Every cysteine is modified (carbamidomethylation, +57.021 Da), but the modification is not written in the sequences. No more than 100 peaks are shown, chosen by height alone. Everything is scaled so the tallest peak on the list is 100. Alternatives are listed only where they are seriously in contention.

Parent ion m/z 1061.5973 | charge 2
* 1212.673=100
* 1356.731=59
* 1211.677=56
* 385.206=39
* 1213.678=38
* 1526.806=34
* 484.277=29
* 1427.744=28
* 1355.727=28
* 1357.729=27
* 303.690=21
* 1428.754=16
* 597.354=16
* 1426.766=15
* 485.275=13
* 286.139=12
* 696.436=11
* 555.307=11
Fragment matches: 1211.677 y12, 1355.727 y14 +GS, 1426.766 y15 +A, 286.139 b3 +GDL, 385.206 b4 +V, 484.277 b5 +V, 597.354 b6 +I, 696.436 b7 +V
Proposed sequence: GDLVVIVAGSPPGTVGSTNLIR [fairly high]
Molecular formula: C93H160N26O30
Cleavages seen: 7 of 21
Protein: Pyruvate kinase (RAM_12555, A0A9R0NUS5)
Protein positions: 443-464
Protein's organism: Amycolatopsis mediterranei
Residues whose order the peaks leave open: G1-L3, G9-S10, P11-R22

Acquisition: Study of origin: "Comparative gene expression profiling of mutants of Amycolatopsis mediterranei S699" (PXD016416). Sampled organism(s): Amycolatopsis mediterranei S699. Sample details: material: cells. For digestion, trypsin was used. The instrument in this experiment was Q Exactive.